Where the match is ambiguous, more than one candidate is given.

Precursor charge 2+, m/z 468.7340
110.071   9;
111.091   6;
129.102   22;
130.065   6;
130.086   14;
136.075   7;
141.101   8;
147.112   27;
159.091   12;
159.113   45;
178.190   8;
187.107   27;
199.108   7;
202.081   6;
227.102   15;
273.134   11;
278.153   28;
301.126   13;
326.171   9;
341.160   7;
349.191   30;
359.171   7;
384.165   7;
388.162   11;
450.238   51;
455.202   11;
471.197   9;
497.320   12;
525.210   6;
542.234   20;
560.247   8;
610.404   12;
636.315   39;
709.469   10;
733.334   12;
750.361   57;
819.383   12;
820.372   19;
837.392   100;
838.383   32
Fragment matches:
837.392,y7
750.361,y6
450.238,y4
159.113,a2
636.315,y5
349.191,y3
278.153,y2
187.107,b2
147.112,y1
129.102,y1-H2O
820.372,y7-NH3
130.086,y1-NH3
819.383,y7-H2O
159.091,W immonium
733.334,y6-NH3
388.162,int(SNW)
341.160,int(WTA-H2O)
359.171,int(WTA)
202.081,int(SN)
Assignment: VSNWTAMK (0.99)
PTMs: none; Molecular formula: C41H65N11O12S; Theoretical neutral mass: 935.4535 Da; Backbone bonds with an ion: 7 of 7; Residues the ladder does not order: none

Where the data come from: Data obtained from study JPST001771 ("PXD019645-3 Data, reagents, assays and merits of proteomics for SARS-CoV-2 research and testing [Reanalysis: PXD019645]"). The study provides deep proteomes of cell line models used in SARS-CoV-2 research (Calu-3, Caco-2, ACE2-transfected A549, Vero E6) and follows proteome changes upon SARS-CoV-2 infection of Vero E6 cells. It also builds spectral libraries for DIA and PRM assays of viral proteins. The sample: material: cells. Proteins were cut into peptides with trypsin. Acquisition instrument: Orbitrap Fusion Lumos.